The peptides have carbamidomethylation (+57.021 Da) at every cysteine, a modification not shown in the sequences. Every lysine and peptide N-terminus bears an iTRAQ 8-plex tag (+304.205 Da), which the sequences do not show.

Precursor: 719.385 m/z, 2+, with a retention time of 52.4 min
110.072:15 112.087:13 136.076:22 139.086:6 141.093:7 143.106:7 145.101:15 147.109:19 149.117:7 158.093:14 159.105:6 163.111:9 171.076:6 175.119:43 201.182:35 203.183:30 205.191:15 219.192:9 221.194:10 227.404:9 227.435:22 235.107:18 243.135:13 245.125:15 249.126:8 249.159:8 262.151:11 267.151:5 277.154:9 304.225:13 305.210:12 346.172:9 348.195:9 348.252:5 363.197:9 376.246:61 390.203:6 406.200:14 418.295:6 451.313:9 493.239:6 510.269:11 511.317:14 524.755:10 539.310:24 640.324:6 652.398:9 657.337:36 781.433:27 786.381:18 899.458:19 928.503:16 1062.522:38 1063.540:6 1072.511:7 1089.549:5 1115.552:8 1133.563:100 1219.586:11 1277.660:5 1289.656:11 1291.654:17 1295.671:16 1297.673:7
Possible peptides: {"AYLEFFTSR": "99%"}
Mods: only the fixed ones
Intensity explained: 47%
Taxon: Capra hircus
Neutral mass: 1436.755 Da
Order taken from the database: none
Annotated peaks:
110.072 15 ?
112.087 13 imm. R-NH3
136.076 22 imm. Y
139.086 6 ?
141.093 7 ?
143.106 7 ?
145.101 15 ?
147.109 19 ?
149.117 7 ?
158.093 14 y1-NH3
159.105 6 ?
163.111 9 ?
171.076 6 ?
175.119 43 y1
201.182 35 ?
203.183 30 ?
205.191 15 ?
219.192 9 ?
221.194 10 ?
227.404 9 ?
227.435 22 ?
235.107 18 ?
243.135 13 int LE
245.125 15 y2-NH3
249.126 8 ?
249.159 8 int YL-CO
262.151 11 y2
267.151 5 ?
277.154 9 int YL
304.225 13 ?
305.210 12 tag ion
346.172 9 y3-NH3
348.195 9 ?
348.252 5 a1
363.197 9 y3
376.246 61 b1
390.203 6 int LEF
406.200 14 ?
418.295 6 ?
451.313 9 ?
493.239 6 y4-NH3
510.269 11 y4
511.317 14 a2
524.755 10 ?
539.310 24 b2
640.324 6 ?
652.398 9 b3
657.337 36 y5
781.433 27 b4
786.381 18 y6
899.458 19 y7
928.503 16 b5
1062.522 38 y8
1063.540 6 ?
1072.511 7 ?
1089.549 5 ?
1115.552 8 ?
1133.563 100 ?
1219.586 11 ?
1277.660 5 ?
1289.656 11 ?
1291.654 17 ?
1295.671 16 ?
1297.673 7 ?

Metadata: The sample derives from Capra hircus. Conditions of this sample: strain: Anhui white goat; material: ovary; itraq mix: prepubertal and pubertal ovaries. Proteolytic enzyme: trypsin. Source instrument: Q Exactive HF.